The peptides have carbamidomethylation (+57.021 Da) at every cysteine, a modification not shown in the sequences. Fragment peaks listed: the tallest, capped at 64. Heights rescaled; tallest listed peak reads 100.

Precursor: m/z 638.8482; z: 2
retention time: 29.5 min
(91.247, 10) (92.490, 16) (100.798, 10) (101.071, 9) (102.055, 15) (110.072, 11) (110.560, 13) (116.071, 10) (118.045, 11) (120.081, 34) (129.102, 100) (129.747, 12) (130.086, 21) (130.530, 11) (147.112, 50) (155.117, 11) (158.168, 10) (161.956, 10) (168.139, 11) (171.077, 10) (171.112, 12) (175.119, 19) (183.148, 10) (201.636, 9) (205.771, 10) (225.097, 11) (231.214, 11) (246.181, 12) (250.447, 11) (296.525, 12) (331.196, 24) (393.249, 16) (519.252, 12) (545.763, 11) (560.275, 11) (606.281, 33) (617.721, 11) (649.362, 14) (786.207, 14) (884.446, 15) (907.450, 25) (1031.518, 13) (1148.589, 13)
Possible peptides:
1) KLQEEGAQFVK | very strong
Modified residues: none
Monoisotopic mass: 1275.6823 Da
Mass error: -0.4 ppm
Matched intensity: 47%
Organism: Sparus aurata
Ions assigned: y1 = 147.112; y2 = 246.181; y3 = 393.249; y6 = 649.362; y8 = 907.450; y10 = 1148.589; b8 = 884.446; b9 = 1031.518; y1-H2O = 129.102; y1-NH3 = 130.086; imm Q = 101.071; imm E = 102.055; imm F = 120.081

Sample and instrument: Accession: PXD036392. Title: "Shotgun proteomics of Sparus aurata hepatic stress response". This sample is of Sparus aurata origin. Sample details: material: liver; trial: net handling; time: 45 days. The digest was prepared with trypsin. Spectra were acquired on Q Exactive.